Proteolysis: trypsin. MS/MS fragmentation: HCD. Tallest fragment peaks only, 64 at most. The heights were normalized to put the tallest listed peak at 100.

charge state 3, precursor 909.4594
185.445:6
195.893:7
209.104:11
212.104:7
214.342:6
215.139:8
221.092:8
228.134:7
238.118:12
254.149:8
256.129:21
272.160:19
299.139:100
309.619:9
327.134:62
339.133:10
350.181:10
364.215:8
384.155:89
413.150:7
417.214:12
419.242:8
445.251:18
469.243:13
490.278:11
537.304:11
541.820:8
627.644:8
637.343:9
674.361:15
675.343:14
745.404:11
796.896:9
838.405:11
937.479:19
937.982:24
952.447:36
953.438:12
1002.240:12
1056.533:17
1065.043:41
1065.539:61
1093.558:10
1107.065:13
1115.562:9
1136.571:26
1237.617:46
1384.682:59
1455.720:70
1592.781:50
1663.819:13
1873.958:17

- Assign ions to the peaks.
  445.25: y4, 675.34: y6 +TE, 838.41: y7 +Y, 952.45: y8 +N, 1065.54: y9 +I, 1136.57: y10 +A, 1237.62: y11 +T, 1384.68: y12 +F, 1455.72: y13 +A, 1592.78: y14 +H, 796.90: y14^2+, 1663.82: y15 +A, 1873.96: y17 +PL, 937.48: y17^2+, 1065.04: y20^2+ +PGT, 1115.56: y21^2+ +T, 327.13: b2 +YY, 384.16: b3 +G, 1056.53: y20-17^2+, 299.14: a2, 209.10: int. AH, 215.14: int. IT, 221.09: int. YG, 228.13: int. IN, 238.12: int. TPG-18, 254.15: int. GIT-18, 256.13: int. TPG, 272.16: int. GIT, 419.24: int. PLAH, 490.28: int. PLAHA, 537.30: int. PGTPLA, 637.34: int. PLAHAF, 937.98: y17^2+ M+1

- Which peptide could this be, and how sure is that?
  YYGITPGTPLAHAFTAINYTEAAQR, firm

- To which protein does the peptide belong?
  Sulfur oxidation protein SoxB (soxB, Q8KDM5), residues 119 to 143.

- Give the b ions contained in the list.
  b2 and b3.